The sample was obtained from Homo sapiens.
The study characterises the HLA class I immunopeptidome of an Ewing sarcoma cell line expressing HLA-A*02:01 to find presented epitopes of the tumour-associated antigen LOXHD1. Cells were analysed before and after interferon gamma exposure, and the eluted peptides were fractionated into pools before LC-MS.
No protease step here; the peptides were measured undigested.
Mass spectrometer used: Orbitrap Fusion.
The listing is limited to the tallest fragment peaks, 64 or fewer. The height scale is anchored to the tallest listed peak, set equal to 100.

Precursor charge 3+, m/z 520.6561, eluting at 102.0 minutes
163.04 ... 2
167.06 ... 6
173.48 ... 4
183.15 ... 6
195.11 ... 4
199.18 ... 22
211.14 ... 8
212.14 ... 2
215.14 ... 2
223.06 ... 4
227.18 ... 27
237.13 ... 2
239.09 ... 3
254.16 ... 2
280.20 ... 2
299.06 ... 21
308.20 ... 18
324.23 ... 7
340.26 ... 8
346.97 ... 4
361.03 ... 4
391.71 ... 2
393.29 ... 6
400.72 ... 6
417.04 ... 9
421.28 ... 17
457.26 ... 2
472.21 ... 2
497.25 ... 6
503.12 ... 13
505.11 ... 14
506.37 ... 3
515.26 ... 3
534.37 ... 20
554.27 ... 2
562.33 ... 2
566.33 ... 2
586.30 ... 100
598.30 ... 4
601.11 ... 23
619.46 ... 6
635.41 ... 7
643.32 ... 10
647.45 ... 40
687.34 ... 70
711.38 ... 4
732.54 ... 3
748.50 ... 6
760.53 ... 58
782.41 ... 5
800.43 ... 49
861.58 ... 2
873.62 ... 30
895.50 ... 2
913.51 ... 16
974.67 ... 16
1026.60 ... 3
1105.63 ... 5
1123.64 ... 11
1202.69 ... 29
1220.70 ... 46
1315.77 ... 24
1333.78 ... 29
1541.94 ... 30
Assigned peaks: 586.30 (y6), 687.34 (y7), 800.43 (y8), 400.72 (y8^2+), 913.51 (y9), 457.26 (y9^2+), 1026.60 (y10), 1123.64 (y11), 562.33 (y11^2+), 1220.70 (y12), 1333.78 (y13), 227.18 (b2), 340.26 (b3), 534.37 (b5), 647.45 (b6), 760.53 (b7), 873.62 (b8), 974.67 (b9), 472.21 (y5-NH3), 782.41 (y8-H2O), 391.71 (y8-H2O^2+), 895.50 (y9-H2O), 1105.63 (y11-H2O), 1202.69 (y12-H2O), 1315.77 (y13-H2O), 199.18 (a2), 506.37 (a5), 619.46 (a6), 732.54 (a7), 183.15 (internal-LP-CO), 195.11 (internal-PP), 211.14 (internal-LP), 215.14 (internal-LT), 254.16 (internal-PR), 308.20 (internal-LPP), 324.23 (internal-LLP), 421.28 (internal-LLPP), 497.25 (internal-PRAGD), 635.41 (internal-PPLLLT)
ID: LLLPPLLLTPRAGDA
ID confidence: 99%
Formula: C73H126N18O19
Explained intensity: 80%
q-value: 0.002
Protein match: Prokineticin-2 (PROK2, Q9HC23)
Protein positions: 13-27
Precursor neutral mass: 1558.946 Da